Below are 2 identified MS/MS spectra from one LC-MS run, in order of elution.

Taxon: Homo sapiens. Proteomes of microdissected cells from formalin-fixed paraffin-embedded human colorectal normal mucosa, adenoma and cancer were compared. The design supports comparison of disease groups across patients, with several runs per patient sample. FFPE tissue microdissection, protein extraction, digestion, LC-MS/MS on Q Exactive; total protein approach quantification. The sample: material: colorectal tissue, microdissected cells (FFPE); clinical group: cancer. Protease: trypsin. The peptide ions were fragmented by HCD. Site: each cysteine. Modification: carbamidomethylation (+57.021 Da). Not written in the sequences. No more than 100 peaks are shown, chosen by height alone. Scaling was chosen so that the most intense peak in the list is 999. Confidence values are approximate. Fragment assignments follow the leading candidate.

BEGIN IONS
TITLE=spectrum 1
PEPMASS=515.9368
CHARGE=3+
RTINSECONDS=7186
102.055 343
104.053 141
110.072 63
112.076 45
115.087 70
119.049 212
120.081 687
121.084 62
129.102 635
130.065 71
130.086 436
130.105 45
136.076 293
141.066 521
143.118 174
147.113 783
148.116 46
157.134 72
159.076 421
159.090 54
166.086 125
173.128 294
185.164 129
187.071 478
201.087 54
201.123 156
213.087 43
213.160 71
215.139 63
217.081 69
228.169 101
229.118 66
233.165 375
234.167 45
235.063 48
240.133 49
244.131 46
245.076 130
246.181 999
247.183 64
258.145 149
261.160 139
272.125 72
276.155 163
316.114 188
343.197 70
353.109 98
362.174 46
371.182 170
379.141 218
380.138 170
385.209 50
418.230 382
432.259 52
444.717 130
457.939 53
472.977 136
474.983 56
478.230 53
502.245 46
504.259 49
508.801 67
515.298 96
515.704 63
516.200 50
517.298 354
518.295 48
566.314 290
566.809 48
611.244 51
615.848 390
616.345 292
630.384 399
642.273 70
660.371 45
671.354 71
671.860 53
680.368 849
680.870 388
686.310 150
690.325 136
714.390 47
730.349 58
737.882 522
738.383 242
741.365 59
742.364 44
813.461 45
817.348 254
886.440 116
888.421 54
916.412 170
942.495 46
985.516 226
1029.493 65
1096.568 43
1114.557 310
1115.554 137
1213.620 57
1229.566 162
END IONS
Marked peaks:
147.113,y1
246.181,y2
418.230,y4
630.384,y6
508.801,y9++
566.314,y10++
615.848,y11++
680.368,y12++
737.882,y13++
187.071,b2
316.114,b3
686.310,b6
817.348,b7
916.412,b8
129.102,y1-H2O
130.086,y1-NH3
228.169,y2-H2O
343.197,y3-H2O
159.076,a2
888.421,a8
185.164,internal VL-CO
201.123,internal EV-CO
213.160,internal VL
217.081,internal N[Deamidated]E-CO
229.118,internal EV
245.076,internal N[Deamidated]E
272.125,internal VGD
385.209,internal LVGD
502.245,internal VDRM
102.055,immonium E
104.053,immonium M
130.105,y1-H2O 13C
148.116,y1 13C
247.183,y2 13C
616.345,y11++ 13C
680.870,y12++ 13C
738.383,y13++ 13C
Sequence: AN[Deamidated]EVDRMVLVGDVK
Conf.: 99%
Alternatives: none found
Formula: C65H112N18O23S
Matched intensity: 57%
Order taken from the database: L9-V10, G11-D12

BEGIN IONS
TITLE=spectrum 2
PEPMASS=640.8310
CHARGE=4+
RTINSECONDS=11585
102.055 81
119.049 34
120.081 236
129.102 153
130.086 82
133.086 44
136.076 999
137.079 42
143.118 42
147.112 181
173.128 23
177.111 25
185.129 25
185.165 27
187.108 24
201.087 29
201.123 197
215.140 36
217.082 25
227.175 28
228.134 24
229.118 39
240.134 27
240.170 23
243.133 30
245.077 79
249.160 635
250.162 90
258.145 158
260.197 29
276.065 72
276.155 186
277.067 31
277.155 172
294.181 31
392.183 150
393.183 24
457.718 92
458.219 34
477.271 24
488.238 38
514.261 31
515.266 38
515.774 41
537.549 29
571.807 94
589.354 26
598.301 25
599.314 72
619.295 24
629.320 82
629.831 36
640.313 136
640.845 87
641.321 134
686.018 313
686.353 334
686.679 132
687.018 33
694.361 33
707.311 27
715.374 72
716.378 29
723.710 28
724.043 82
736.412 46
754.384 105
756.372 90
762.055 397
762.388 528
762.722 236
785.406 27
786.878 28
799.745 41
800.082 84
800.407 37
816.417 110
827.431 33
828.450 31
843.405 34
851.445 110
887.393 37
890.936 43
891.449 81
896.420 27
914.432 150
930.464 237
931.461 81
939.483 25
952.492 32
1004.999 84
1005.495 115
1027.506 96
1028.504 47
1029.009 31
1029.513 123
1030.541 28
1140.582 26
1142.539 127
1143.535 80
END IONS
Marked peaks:
147.112,y1
276.155,y2
488.238,y4
686.018,y18+++
723.710,y19+++
762.055,y20+++
799.745,y21+++
277.155,b2
392.183,b3
724.043,b19+++
129.102,y1-H2O
130.086,y1-NH3
258.145,y2-H2O
599.314,y5-NH3
249.160,a2
201.087,internal AE
201.123,internal LD-CO
217.082,internal ED-CO
229.118,internal LD
245.077,internal ED
102.055,immonium E
136.076,immonium Y
137.079,immonium Y 13C
250.162,a2 13C
393.183,b3 13C
686.353,y18+++ 13C
762.388,y20+++ 13C
762.722,y20+++ 13C2
800.082,y21+++ 13C
Sequence: YLDIPKM[Oxidation]LDAEDIVNTPKPDEK
Conf.: 90%
Alternatives: none found
Formula: C113H182N26O39S
Matched intensity: 57%
Protein: Alpha-actinin-3 (ACTN3, Q08043)
Order taken from the database: P5-K18